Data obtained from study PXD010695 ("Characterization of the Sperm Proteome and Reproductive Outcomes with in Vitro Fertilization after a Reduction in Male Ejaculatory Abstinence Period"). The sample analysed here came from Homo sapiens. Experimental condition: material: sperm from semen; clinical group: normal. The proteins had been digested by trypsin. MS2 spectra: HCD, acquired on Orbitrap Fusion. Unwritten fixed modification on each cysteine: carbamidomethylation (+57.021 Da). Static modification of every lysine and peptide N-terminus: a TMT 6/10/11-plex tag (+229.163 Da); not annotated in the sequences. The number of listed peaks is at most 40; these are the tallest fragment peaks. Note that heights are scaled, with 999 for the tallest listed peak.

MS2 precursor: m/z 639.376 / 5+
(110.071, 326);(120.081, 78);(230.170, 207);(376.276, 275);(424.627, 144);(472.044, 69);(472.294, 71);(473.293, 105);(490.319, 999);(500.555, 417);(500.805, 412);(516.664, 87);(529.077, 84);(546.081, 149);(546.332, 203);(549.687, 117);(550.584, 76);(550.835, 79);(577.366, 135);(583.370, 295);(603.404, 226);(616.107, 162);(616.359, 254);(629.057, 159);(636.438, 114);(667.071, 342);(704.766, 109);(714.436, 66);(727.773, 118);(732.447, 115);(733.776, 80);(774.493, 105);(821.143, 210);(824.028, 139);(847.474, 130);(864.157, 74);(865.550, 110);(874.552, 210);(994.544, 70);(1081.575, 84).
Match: KIKVDEFVTHNLSFDEINK
Conf.: almost certain
Organism: Homo sapiens
Precursor neutral mass: 3191.844 Da
Ion assignments: y2 (490.32), b11^3+ (667.07), imm(H) (110.07), b9^3+ (583.37), y1 (376.28), y3 (603.40), b9^2+ (874.55), b15^3+ (821.14), cleaved tag (230.17), b10^3+ (629.06), b5^3+ (424.63), b8^2+ (824.03), y5 (847.47), b8^3+ (549.69), y4 (732.45), b5^2+ (636.44), b9-H2O^2+ (865.55), b12^3+ (704.77), y2-NH3 (473.29), b7^2+ (774.49), b7^3+ (516.66), y7 (1081.58), b13^3+ (733.78), imm(F) (120.08), b16^3+ (864.16), y6 (994.54), y4-H2O (714.44)